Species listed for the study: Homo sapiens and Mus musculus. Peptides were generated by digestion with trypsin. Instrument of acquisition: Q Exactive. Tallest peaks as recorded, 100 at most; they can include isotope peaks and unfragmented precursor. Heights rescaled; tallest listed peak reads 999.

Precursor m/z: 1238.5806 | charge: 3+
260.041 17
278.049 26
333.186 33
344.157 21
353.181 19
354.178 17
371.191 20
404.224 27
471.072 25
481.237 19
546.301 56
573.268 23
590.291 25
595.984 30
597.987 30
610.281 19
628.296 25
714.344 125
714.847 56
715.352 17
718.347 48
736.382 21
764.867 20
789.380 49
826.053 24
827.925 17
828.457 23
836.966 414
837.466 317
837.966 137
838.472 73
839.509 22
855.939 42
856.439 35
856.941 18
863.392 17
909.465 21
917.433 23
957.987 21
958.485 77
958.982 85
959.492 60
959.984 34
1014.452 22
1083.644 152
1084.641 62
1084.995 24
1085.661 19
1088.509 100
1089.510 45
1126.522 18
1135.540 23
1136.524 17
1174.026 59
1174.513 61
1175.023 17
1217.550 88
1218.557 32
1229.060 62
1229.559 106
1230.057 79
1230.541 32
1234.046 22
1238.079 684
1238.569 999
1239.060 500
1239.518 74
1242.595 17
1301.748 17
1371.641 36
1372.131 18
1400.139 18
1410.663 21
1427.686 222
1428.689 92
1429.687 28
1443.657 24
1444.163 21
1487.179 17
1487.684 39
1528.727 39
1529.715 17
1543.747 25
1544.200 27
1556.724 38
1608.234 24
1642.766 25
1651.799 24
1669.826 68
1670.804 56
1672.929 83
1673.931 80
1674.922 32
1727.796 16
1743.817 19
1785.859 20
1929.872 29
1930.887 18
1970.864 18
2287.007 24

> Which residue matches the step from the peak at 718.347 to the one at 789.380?
The residue mass of alanine (A) is 71.037, which matches the gap of 71.033.

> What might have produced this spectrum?
EIQQELSSGRNEGQLN[Deamidated]GETNTPIEGNQAGDAAASAR (high, 95%)

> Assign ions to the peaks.
precursor^3 1238.569
y15 1427.686
y15^2 714.344
y12 1088.509
y15 13C 1428.689
y13 1217.550
b15 1669.826
y6 546.301
y15^2 13C 714.847
y9 789.380
y8 718.347
y12 13C 1089.510
y30^2 13C 1487.684
y16 1528.727
b14 1556.724
b12 1371.641
y3 333.186
y13 13C 1218.557
y20 1929.872
y15 13C2 1429.687
y4 404.224
b5 628.296
y17 1642.766
y29^2 1443.657
b21 2287.007
b20-NH3^2 1084.995
y32^2 1608.234
b15-H2O 1651.799
y10 917.433
y11-NH3 1014.452
b13-H2O 1410.663
y29^2 13C 1444.163
b3 371.191
y16^2 764.867
b5-H2O 610.281
b3-H2O 353.181
b4-H2O 481.237
y18 1743.817
b18 1970.864
y20 13C 1930.887
y28^2 1400.139
b11 1242.595
y15^2 13C2 715.352
y30^2 1487.179
y34-NH3^2 1727.796

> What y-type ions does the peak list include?
y3, y4, y6, y8, y9, y10, y12, y13, y15, y16, y17, y18, y20, y28, y29, y30 and y32.